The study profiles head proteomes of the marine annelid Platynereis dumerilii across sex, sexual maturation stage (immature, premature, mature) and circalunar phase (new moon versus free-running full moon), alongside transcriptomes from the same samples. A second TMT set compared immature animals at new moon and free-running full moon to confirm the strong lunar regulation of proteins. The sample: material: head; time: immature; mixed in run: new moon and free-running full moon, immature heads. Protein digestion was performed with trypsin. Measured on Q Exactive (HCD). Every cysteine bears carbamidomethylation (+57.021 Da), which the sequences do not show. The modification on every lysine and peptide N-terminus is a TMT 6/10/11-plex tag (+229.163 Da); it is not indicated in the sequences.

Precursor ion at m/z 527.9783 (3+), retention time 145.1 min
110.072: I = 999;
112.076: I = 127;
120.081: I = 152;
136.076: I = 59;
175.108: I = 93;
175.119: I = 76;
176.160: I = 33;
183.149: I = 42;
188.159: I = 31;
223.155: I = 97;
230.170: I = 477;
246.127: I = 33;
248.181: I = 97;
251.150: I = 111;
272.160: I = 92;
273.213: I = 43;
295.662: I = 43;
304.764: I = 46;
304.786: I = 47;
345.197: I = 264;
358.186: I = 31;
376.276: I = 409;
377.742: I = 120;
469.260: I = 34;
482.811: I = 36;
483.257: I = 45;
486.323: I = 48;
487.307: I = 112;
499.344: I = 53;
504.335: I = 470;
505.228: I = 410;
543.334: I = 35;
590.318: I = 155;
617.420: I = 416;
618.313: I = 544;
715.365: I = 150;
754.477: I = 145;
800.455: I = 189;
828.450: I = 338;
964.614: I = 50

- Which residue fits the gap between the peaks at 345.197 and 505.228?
  The step is 160.031; cysteine (C) with carbamidomethylation has residue mass 160.031 and matches it.

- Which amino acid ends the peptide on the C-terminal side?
  The residue is lysine (K).

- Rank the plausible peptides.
  N(deam)CIPIHLQK, 99%

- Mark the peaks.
  110.072: immonium H
223.155: internal-IH-CO
230.170: tag ion
251.150: internal-IH
345.197: b1
376.276: y1
377.742: y4²⁺
482.811: y6²⁺
483.257: b6²⁺
486.323: y2-H2O
487.307: y2-NH3
504.335: y2
505.228: b2
590.318: a3
617.420: y3
618.313: b3
715.365: b4
754.477: y4
800.455: a5
828.450: b5
964.614: y6

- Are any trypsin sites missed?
  None present.

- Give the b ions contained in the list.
  b1, b2, b3, b4, b5 and b6.

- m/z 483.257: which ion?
  The signal at m/z 483.257 is annotated b6²⁺: the first 6 residues (NCIPIH), charge 2+.

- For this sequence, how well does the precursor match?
  m/z calculated: 527.9778. Resulting error: +1.0 ppm.